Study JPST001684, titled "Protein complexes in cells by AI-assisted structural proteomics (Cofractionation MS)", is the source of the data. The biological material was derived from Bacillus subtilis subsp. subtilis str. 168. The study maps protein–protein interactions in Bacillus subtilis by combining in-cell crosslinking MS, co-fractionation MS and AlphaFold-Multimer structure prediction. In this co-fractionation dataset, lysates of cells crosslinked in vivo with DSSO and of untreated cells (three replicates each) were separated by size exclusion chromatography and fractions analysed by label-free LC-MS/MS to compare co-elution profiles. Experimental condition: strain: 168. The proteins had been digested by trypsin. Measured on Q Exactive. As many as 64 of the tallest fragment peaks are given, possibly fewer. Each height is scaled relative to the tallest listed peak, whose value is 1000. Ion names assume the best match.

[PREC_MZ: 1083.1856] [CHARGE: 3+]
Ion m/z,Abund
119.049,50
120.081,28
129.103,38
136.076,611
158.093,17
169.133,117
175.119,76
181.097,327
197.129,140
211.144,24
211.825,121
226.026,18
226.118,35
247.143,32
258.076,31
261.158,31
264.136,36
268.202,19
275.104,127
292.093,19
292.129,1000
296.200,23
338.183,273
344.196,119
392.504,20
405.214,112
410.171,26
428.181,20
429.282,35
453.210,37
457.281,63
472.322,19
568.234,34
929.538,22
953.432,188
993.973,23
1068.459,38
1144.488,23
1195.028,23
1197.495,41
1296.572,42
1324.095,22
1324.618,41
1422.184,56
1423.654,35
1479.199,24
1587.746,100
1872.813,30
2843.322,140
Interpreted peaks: {"175.119": "y1 +R", "338.183": "y2 +Y", "453.210": "y3 +D", "568.234": "y4 +D", "953.432": "y8", "1068.459": "y9 +D", "1197.495": "y10 +E", "1296.572": "y11 +V", "1872.813": "y16", "1324.095": "y23^2+", "2843.322": "y25 +PV", "1422.184": "y25^2+", "292.129": "b2 +YQ", "405.214": "b3 +L", "158.093": "y1-NH3", "275.104": "b2-NH3", "264.136": "a2", "169.133": "internal PV-CO", "197.129": "internal PV", "211.144": "internal LP", "247.143": "internal VF", "261.158": "internal FI", "344.196": "internal PVF", "457.281": "internal LPVF", "120.081": "immonium F", "136.076": "immonium Y"}
Proposed peptide: YQLPVFITENGLGEFDKVEDGTVQDDYR - 90%
Modifications: none; Elemental formula: C145H215N35O50; Calculated monoisotopic mass: 3246.5357 Da; Precursor mass error: -0.2 ppm; Bond coverage: 12 of 27; From protein: Aryl-phospho-beta-D-glucosidase BglC (bglC, P42403); Species: Bacillus subtilis; Neutral mass: 3246.535 Da; Order not fixed by the main ion series: Y1-Q2, P4-V5, F6-L12, G13-K17, G21-Q24